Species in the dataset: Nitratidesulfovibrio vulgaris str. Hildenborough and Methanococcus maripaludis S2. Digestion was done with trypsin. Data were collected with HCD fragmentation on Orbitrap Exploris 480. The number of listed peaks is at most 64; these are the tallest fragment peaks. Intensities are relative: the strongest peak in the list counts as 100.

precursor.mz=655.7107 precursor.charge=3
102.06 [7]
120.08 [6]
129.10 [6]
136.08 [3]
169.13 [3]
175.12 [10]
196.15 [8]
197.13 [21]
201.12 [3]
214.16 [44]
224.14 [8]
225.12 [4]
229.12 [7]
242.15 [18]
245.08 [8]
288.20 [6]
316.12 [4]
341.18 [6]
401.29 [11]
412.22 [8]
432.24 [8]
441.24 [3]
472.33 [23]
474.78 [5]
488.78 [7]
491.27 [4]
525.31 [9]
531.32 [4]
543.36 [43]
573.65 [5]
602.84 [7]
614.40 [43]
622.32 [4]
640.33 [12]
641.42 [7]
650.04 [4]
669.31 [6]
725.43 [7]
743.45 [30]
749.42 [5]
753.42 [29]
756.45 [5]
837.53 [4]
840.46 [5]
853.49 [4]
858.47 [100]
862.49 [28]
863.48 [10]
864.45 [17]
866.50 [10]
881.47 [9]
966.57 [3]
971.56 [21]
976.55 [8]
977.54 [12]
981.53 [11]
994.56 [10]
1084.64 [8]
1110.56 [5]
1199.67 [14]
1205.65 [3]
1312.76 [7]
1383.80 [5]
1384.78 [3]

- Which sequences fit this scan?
  QLPDKAIDLIDEAAALIR (99%)

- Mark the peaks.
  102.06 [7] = imm. E
120.08 [6] = unassigned
129.10 [6] = unassigned
136.08 [3] = unassigned
169.13 [3] = unassigned
175.12 [10] = y1
196.15 [8] = unassigned
197.13 [21] = unassigned
201.12 [3] = int. ID-CO
214.16 [44] = a2
224.14 [8] = b2-H2O
225.12 [4] = b2-NH3
229.12 [7] = int. ID
242.15 [18] = b2
245.08 [8] = int. DE
288.20 [6] = y2
316.12 [4] = int. DEA
341.18 [6] = int. PDK
401.29 [11] = y3
412.22 [8] = int. PDKA
432.24 [8] = b8-H2O^2
441.24 [3] = b8^2
472.33 [23] = y4
474.78 [5] = unassigned
488.78 [7] = b9-H2O^2
491.27 [4] = unassigned
525.31 [9] = int. PDKAI
531.32 [4] = unassigned
543.36 [43] = y5
573.65 [5] = unassigned
602.84 [7] = b11-H2O^2
614.40 [43] = y6
622.32 [4] = unassigned
640.33 [12] = int. PDKAID
641.42 [7] = unassigned
650.04 [4] = unassigned
669.31 [6] = unassigned
725.43 [7] = y7-H2O
743.45 [30] = y7
749.42 [5] = b7-NH3
753.42 [29] = unassigned
756.45 [5] = y14^2
837.53 [4] = unassigned
840.46 [5] = y8-H2O
853.49 [4] = y16-H2O^2
858.47 [100] = y8
862.49 [28] = y16^2
863.48 [10] = unassigned
864.45 [17] = b8-NH3
866.50 [10] = unassigned
881.47 [9] = b8
966.57 [3] = a9
971.56 [21] = y9
976.55 [8] = b9-H2O
977.54 [12] = b9-NH3
981.53 [11] = unassigned
994.56 [10] = b9
1084.64 [8] = y10
1110.56 [5] = unassigned
1199.67 [14] = y11
1205.65 [3] = b11-NH3
1312.76 [7] = y12
1383.80 [5] = y13
1384.78 [3] = unassigned

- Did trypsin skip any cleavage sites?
  1 skipped, after K5.

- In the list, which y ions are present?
  y1, y2, y3, y4, y5, y6, y7, y8, y9, y10, y11, y12, y13, y14 and y16.

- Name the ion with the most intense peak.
  m/z 858.47: y8, the last 8 residues (DEAAALIR), charge 1+.

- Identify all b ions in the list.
  b2, b8 and b9.